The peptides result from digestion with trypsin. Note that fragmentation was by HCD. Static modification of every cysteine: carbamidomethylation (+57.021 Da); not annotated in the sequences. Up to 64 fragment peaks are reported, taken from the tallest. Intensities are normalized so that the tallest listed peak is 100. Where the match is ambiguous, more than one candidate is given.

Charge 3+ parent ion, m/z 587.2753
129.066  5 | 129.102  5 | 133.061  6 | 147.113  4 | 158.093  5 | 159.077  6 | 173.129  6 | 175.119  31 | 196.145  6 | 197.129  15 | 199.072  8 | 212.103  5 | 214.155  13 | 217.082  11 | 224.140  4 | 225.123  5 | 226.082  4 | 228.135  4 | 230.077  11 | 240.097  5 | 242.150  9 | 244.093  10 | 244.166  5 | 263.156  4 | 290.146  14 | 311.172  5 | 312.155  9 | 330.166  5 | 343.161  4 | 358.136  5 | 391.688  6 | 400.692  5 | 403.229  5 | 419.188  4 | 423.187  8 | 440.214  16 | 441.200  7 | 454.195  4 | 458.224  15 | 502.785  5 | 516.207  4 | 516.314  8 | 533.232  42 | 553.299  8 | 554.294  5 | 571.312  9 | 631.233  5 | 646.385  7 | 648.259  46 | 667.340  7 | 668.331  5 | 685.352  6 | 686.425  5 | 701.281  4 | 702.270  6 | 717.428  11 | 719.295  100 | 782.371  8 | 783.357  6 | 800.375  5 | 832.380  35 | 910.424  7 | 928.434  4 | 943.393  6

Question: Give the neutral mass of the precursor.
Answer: 1758.804 Da, obtained as 3 × (m/z − 1.00728).

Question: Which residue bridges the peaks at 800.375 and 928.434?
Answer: The spacing comes out at 128.059. That corresponds to glutamine (Q), residue mass 128.059.

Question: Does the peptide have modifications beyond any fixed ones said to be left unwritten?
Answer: Negative.

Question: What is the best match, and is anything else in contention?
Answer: {"QLSELNDQLADNEDR": "secure"}

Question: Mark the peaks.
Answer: 719.30 is y6, 648.26 is y5, 533.23 is y4, 832.38 is y7, 175.12 is y1, 440.21 is b4-H2O, 458.22 is b4, 290.15 is y2, 214.16 is a2, 230.08 is int ND, 217.08 is int SE, 244.09 is int DQ, 571.31 is b5, 312.16 is b3-NH3, 242.15 is b2, 782.37 is b7-H2O, 199.07 is int SE-H2O, 553.30 is b5-H2O, 441.20 is b4-NH3, 910.42 is b8-H2O, 667.34 is b6-H2O, 783.36 is b7-NH3, 685.35 is b6, 702.27 is y6-NH3, 225.12 is b2-NH3, 800.38 is b7, 311.17 is b3-H2O, 358.14 is int NDQ, 631.23 is y5-NH3, 330.17 is int LSE, 668.33 is b6-NH3, 158.09 is y1-NH3, 419.19 is y3, 224.14 is b2-H2O, 516.21 is y4-NH3, 701.28 is y6-H2O, 228.14 is int LN, 343.16 is int LND, 928.43 is b8

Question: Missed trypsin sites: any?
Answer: Zero.

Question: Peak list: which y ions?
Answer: y1, y2, y3, y4, y5, y6 and y7.

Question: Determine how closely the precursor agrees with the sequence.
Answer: +1.2 ppm, based on a calculated m/z of 587.2746.

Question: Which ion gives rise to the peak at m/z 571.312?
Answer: m/z 571.312, ion b5, the first 5 residues (QLSEL), charge 1+.